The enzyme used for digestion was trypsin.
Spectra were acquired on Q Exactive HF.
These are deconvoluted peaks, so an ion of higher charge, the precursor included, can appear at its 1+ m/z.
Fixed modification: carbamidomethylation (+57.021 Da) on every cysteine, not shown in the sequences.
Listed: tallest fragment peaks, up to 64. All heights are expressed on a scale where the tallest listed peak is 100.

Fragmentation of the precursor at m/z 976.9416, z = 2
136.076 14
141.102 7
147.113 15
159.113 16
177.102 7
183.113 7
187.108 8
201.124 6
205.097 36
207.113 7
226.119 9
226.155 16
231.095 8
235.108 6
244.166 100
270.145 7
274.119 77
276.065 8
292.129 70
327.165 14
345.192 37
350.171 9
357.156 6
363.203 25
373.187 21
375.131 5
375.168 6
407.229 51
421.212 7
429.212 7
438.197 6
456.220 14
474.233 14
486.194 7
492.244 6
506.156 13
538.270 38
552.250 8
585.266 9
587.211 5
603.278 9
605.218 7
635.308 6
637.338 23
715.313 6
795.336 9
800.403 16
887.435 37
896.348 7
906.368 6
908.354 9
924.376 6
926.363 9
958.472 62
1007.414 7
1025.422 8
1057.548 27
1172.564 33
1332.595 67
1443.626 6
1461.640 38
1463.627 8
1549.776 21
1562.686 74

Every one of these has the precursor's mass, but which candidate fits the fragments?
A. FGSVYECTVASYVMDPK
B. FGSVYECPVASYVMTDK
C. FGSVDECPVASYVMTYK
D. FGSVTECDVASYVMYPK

D = FGSVTECDVASYVMYPK.

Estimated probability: 0.99
Peak annotations:
mz,ion
147.11,y1
244.17,y2
407.23,y3
538.27,y4
637.34,y5
800.40,y6
887.44,y7
958.47,y8
1057.55,y9
1172.56,y10
1332.60,y11
1461.64,y12
1562.69,y13
205.10,b2
292.13,b3
492.24,b5
896.35,b8
226.16,y2-18
1443.63,y12-18
274.12,b3-18
373.19,b4-18
474.23,b5-18
603.28,b6-18
177.10,a2
159.11,internal SV-28
183.11,internal VT-18
187.11,internal SV
201.12,internal VT
276.07,internal CD
350.17,internal SYV
375.13,internal CDV
421.21,internal VASY
506.16,internal TECD
136.08,imm Y